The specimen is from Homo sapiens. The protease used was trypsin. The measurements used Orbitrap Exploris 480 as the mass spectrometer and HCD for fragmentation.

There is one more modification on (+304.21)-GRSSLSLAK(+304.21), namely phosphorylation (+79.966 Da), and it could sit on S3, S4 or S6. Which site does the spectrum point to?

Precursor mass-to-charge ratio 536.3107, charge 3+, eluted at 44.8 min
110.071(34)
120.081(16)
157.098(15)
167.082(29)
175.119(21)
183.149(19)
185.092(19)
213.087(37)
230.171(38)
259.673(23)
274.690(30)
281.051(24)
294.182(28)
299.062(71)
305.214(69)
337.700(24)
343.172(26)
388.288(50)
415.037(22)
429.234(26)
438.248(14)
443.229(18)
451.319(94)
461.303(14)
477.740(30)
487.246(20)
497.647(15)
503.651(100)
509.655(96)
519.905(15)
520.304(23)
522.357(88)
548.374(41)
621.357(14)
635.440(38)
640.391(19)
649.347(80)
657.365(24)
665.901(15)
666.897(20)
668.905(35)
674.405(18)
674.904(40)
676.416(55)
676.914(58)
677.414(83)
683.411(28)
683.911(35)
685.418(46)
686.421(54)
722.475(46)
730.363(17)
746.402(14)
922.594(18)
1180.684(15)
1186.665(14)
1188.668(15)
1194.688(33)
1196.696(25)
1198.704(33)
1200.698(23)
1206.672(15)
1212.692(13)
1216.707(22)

Localized to S3: (+304.21)-GRS(+79.97)SLSLAK(+304.21). S3 fits b3++ at 343.172 and y6+ at 922.594; the alternative, S4, fails to. The modification must be on S3, not on S6, to fit b3++ at 343.172, y4+ at 722.475 and y6+ at 922.594.

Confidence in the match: 0.95
Assignments: 259.673 [b2++], 294.182 [b3-H3PO4++], 305.214 [intact tag], 337.700 [b4-H3PO4++], 343.172 [b3++], 443.229 [b5++], 451.319 [y1+], 477.740 [b6-H2O++], 503.651 [precursor-H3PO4+++], 522.357 [y2+], 635.440 [y3+], 722.475 [y4+], 922.594 [y6+]